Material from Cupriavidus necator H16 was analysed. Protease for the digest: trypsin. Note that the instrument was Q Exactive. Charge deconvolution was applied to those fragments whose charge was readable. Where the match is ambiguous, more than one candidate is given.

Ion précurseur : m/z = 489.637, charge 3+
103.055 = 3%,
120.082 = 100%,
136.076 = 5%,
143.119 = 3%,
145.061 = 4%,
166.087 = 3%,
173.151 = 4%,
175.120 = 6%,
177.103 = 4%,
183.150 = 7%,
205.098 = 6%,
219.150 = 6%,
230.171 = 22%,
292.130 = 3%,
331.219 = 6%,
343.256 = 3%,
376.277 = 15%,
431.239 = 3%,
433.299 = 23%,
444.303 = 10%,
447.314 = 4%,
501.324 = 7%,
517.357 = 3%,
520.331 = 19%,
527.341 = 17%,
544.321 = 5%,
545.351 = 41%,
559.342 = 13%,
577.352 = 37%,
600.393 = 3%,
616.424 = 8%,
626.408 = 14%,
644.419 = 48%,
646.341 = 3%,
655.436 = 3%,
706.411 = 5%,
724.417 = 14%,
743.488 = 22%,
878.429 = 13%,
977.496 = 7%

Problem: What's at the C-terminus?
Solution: Lysine, i.e. K.

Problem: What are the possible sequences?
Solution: [+229.1629]-TLTVVFGSGK[+229.1629]
Estimated confidence: 0.99
Other contenders: none

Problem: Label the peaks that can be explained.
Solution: 120.08 (imm(F)), 145.06 (int. GS), 177.10 (int. FG-CO), 205.10 (int. FG), 230.17 (cleaved tag), 292.13 (int. FGS), 331.22 (b1), 376.28 (y1), 433.30 (y2), 444.30 (b2), 517.36 (a3), 520.33 (y3), 527.34 (b3-H2O), 545.35 (b3), 559.34 (y4-H2O), 577.35 (y4), 616.42 (a4), 626.41 (b4-H2O), 644.42 (b4), 706.41 (y5-H2O), 724.42 (y5), 743.49 (b5)

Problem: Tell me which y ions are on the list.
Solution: y1, y2, y3, y4 and y5.

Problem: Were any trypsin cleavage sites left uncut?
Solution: No missed sites.

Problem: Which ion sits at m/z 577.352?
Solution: m/z 577.352 is assigned as y4, that is, the last 4 residues (GSGK), charge 1+.

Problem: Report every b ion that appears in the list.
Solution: b1, b2, b3, b4 and b5.